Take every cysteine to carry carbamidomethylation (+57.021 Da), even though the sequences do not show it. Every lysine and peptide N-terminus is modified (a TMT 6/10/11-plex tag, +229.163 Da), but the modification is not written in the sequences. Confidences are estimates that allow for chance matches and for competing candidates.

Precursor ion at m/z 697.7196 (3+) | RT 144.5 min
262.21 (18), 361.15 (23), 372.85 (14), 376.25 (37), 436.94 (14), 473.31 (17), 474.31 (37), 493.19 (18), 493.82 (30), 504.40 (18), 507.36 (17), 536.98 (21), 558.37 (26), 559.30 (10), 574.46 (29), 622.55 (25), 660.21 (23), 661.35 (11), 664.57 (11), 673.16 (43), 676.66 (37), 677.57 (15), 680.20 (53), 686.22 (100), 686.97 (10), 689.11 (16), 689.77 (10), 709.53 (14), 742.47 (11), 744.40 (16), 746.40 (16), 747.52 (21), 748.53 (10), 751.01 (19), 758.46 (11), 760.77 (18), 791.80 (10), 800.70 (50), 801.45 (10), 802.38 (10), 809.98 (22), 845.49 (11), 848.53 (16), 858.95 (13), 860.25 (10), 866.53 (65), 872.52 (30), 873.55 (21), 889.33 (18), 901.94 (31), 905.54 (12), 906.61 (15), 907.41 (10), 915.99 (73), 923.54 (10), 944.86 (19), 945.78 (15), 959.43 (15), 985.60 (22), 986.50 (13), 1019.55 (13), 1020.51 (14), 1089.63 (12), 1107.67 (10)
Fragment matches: 262.21 = y2, 361.15 = y3, 474.31 = y4, 558.37 = b3, 559.30 = b3 isotope, 622.55 = b9²⁺, 673.16 = b10²⁺, 744.40 = b4, 747.52 = y7, 748.53 = y7 isotope, 800.70 = b13-H2O²⁺, 848.53 = y8, 872.52 = b5, 873.55 = b5 isotope, 905.54 = y9, 915.99 = b15²⁺, 985.60 = b6, 986.50 = b6 isotope, 1019.55 = y10, 1089.63 = y11-NH3
Peptide: NTLWQISNGTSSVIVSR
Confidence: confident
Chemical formula: C88[13C]4H152N25[15N]O29
Precursor error: +2.2 ppm
Share of listed intensity explained: 35%
From protein: Isoform B of F-box/WD repeat-containing protein 11 (FBXW11, Q9UKB1-3)
Residues: 32-48
Taxon: Homo sapiens
Precursor neutral mass: 2090.137 Da
Order not fixed by the main ion series: N1-L3, S11-V13, S16-R17

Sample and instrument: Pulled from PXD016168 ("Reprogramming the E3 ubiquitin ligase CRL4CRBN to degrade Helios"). Species of origin: Homo sapiens. Conditions of this sample: run type: fraction series; strain: Jurkat; material: cells; health: T-cell acute lymphoblastic leukemia cell line; time: 4 hours; tmt channels: vehicle (DMSO) x3, ALV1 1 µM, ALV2 1 µM; fraction: 7. Protein cleavage by trypsin. Acquisition: CID on Orbitrap Fusion Lumos. Expect fragment mass errors of up to 0.5 m/z.